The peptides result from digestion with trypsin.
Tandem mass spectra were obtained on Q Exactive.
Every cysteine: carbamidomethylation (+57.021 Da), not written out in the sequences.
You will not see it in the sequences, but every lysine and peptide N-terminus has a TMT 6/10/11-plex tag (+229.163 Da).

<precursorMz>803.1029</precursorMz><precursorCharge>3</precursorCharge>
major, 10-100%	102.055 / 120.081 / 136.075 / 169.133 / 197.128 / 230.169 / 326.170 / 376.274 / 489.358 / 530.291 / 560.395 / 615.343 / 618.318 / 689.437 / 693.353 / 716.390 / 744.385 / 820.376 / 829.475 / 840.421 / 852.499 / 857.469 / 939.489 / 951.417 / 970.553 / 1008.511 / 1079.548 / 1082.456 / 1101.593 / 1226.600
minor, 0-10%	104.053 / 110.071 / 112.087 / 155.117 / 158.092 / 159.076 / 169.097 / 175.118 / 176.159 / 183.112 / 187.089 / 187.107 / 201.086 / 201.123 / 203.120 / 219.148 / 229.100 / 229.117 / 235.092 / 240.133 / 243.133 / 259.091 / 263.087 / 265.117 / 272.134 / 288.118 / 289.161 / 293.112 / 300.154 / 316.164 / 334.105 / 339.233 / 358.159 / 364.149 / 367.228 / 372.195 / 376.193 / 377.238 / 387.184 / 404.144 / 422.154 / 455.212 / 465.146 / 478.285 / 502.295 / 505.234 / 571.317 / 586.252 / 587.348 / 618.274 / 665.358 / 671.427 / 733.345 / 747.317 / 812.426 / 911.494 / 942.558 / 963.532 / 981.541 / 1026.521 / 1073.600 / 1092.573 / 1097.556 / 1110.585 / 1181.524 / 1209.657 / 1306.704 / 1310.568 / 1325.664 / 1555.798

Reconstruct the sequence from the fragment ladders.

The precursor appears at m/z 803.1029 with charge 3+; its neutral mass is 2406.287 Da.

y ions: C-terminus first, starting mass water plus a proton (19.018):
y1 376.274: +357.256 = K(+229.16)
y2 489.358: +113.084 = L/I
y3 560.395: +71.037 = A
y4 689.437: +129.042 = E
y5 852.499: +163.062 = Y
y6 981.541: +129.042 = E
y7 1110.585: +129.044 = E
y8 1209.657: +99.072 = V
y9 1306.704: +97.047 = P
Interval from the last y ion to the full peptide (MH+): 1100.59 = unidentified residues

b series (read from the N-terminus; start 1.007, a proton):
b1 377.238: +376.231 = F with the terminal +229.16
b2 478.285: +101.047 = T
b3 615.343: +137.058 = H
b4 744.385: +129.042 = E
b5 857.469: +113.084 = L/I
b6 970.553: +113.084 = L/I
b7 1101.593: +131.040 = M
b? 1555.798: +454.205 = unidentified residues

Record: peptide FTHEIIMPVEEYEALK, matched; mass 2406.291 Da, calculated. The steps do not tell L from I, so the letters chosen there are not shown by the ladders.

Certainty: 0.99
Annotation: 376.274 (y1), 489.358 (y2), 560.395 (y3), 689.437 (y4), 852.499 (y5), 981.541 (y6), 1110.585 (y7), 1209.657 (y8), 1306.704 (y9), 377.238 (b1), 478.285 (b2), 615.343 (b3), 744.385 (b4), 857.469 (b5), 970.553 (b6), 1101.593 (b7), 1555.798 (b11), 671.427 (y4-H2O), 963.532 (y6-H2O), 1092.573 (y7-H2O), 587.348 (a3), 716.390 (a4), 829.475 (a5), 942.558 (a6), 1073.600 (a7), 169.133 (internal-PV-CO), 197.128 (internal-PV), 201.086 (internal-EA), 201.123 (internal-VE-CO), 229.100 (internal-MP), 229.117 (internal-VE), 243.133 (internal-EI), 259.091 (internal-EE), 265.117 (internal-EY-CO), 293.112 (internal-EY), 326.170 (internal-PVE), 358.159 (internal-VEE), 364.149 (internal-YEA), 404.144 (internal-EEY-H2O), 422.154 (internal-EEY), 455.212 (internal-PVEE), 618.274 (internal-PVEEY), 747.317 (internal-PVEEYE), 102.055 (imm. E), 104.053 (imm. M), 110.071 (imm. H), 120.081 (imm. F), 136.075 (imm. Y), 230.169 (intact tag)